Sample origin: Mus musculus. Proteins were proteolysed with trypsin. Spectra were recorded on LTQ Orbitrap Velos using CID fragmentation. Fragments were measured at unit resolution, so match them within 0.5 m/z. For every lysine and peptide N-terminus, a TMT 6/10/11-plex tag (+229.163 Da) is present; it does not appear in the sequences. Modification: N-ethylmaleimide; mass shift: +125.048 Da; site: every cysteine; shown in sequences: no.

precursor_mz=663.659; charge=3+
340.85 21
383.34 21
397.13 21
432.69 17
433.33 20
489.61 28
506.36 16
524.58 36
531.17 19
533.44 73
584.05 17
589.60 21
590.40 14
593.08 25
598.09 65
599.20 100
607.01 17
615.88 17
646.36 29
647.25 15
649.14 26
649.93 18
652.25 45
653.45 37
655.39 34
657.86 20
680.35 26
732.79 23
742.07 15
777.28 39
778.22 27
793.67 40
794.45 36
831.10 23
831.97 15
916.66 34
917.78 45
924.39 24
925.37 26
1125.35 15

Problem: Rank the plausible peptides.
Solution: HAELIANSFMDQCR, very high, 99%

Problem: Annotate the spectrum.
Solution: 340.85 b(4)²⁺, 397.13 b(5)²⁺, 432.69 b(6)²⁺, 489.61 b(7)²⁺, 506.36 y(7)²⁺, 524.58 b(8)-H2O²⁺, 531.17 y(3), 533.44 b(8)²⁺, 599.20 y(9)²⁺, 607.01 b(9)²⁺, 646.36 y(4), 647.25 y(4) isotope, 655.39 y(10)²⁺, 657.86 precursor-H2O³⁺, 680.35 b(4), 777.28 y(5), 793.67 b(5) or b(12)²⁺, 924.39 y(6), 1125.35 y(8)

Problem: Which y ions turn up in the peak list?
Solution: y3, y4, y5, y6, y7, y8, y9 and y10.

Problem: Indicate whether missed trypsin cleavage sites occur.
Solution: Count: 0.